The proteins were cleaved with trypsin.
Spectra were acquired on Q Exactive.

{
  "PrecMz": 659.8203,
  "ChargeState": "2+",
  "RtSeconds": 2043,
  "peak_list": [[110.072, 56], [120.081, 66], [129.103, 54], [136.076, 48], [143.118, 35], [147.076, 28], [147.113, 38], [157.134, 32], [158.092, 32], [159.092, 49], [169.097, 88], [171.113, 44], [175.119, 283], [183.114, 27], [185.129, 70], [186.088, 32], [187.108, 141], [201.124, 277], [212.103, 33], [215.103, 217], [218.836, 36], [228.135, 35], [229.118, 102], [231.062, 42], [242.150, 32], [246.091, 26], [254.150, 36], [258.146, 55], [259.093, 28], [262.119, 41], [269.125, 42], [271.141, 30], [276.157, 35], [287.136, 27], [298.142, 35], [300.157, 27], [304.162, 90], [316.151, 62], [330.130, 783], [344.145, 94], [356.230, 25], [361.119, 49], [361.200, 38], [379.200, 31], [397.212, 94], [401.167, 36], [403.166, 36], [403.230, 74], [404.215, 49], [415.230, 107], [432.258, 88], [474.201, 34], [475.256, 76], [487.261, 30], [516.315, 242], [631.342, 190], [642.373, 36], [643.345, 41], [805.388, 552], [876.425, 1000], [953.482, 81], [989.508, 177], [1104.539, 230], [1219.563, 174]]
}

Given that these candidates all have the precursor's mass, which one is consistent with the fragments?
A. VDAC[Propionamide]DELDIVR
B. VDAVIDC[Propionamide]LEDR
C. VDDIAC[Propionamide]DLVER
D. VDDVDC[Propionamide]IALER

Chosen: C (VDDIAC[Propionamide]DLVER).

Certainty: 99%
Peak assignments: 157.134 [int(IA-CO)], 158.092 [y1-NH3], 175.119 [y1], 185.129 [int(IA)], 187.108 [a2], 201.124 [int(DI-CO)], 215.103 [b2], 229.118 [int(DI)], 231.062 [int(DD)], 246.091 [int(AC[Propionamide])], 287.136 [y2-NH3], 300.157 [int(DIA)], 304.162 [y2], 330.130 [b3], 344.145 [int(DDI)], 361.119 [int(AC[Propionamide]D)], 403.166 [int(C[Propionamide]DL)], 403.230 [y3], 474.201 [int(DIAC[Propionamide])], 516.315 [y4], 631.342 [y5], 805.388 [y6], 876.425 [y7], 989.508 [y8], 1104.539 [y9], 1219.563 [y10]